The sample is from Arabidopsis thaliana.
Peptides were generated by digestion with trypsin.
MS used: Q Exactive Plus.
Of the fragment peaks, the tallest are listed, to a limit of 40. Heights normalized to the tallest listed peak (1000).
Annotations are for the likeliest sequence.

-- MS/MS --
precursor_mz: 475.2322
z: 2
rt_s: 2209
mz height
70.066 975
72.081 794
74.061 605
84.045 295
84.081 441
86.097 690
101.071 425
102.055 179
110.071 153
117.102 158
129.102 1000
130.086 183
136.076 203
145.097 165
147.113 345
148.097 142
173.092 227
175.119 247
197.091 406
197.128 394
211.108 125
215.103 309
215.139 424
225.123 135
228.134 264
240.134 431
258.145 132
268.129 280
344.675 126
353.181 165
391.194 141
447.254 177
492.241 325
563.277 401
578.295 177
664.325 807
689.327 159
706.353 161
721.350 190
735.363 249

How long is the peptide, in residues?
Residues: 9.

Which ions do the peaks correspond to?
74.06,imm T
84.05,imm E-H2O
102.06,imm E
175.12,y1
197.09,b2-H2O
215.10,b2
258.15,a3
268.13,b3-H2O
391.19,y3
492.24,y4
563.28,y5
664.33,y6
735.36,y7

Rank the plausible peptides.
(+42.01)-ATATATSER
How sure: secure

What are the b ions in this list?
b2.

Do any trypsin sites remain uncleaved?
Zero.

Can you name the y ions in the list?
y1, y3, y4, y5, y6 and y7.